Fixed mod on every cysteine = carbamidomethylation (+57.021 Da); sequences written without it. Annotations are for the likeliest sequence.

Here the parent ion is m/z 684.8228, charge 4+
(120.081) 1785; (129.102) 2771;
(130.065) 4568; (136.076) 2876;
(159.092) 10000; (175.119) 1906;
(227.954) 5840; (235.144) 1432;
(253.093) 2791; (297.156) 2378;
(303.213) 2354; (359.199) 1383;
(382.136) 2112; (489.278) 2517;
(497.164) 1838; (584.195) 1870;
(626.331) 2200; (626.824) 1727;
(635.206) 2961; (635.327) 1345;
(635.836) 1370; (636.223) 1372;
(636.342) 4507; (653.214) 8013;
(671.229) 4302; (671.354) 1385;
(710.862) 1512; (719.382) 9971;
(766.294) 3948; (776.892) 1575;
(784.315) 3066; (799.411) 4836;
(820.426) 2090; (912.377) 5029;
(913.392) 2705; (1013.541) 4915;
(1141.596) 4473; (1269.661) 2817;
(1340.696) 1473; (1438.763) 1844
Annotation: 175.119 -> y1 +R, 303.213 -> y2 +K, 489.278 -> y4 +GE, 636.342 -> y5 +F, 799.411 -> y6 +Y, 1013.541 -> y8 +TL, 1141.596 -> y9 +Q, 1269.661 -> y10 +Q, 635.327 -> y10++, 1340.696 -> y11 +A, 719.382 -> y12++ +P, 253.093 -> b2 +DH, 382.136 -> b3 +E, 497.164 -> b4 +D, 584.195 -> b5 +S, 671.229 -> b6 +S, 784.315 -> b7 +L, 912.377 -> b8 +Q, 626.331 -> y10-H2O++, 626.824 -> y10-NH3++, 710.862 -> y12-NH3++, 653.214 -> b6-H2O, 766.294 -> b7-H2O, 297.156 -> internal PAQ, 120.081 -> imm F, 136.076 -> imm Y, 159.092 -> imm W
Call: DHEDSSLQWSNPAQQTLYFGEKR (0.98)
Monoisotopic mass: 2735.2576 Da | Error: +1.7 ppm | Matched intensity: 76% | Backbone bonds with an ion: 17 of 22 | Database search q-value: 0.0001 | Organism: Mus musculus | Neutral mass: 2735.262 Da | Residues the ladder does not order: D1-H2, W9-N11, T16-L17, G20-E21

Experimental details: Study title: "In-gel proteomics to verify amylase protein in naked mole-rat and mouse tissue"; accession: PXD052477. The study covers Mus musculus and Heterocephalus glaber. Enzyme used for proteolysis: trypsin. MS/MS on Orbitrap Exploris 480, fragmentation by HCD.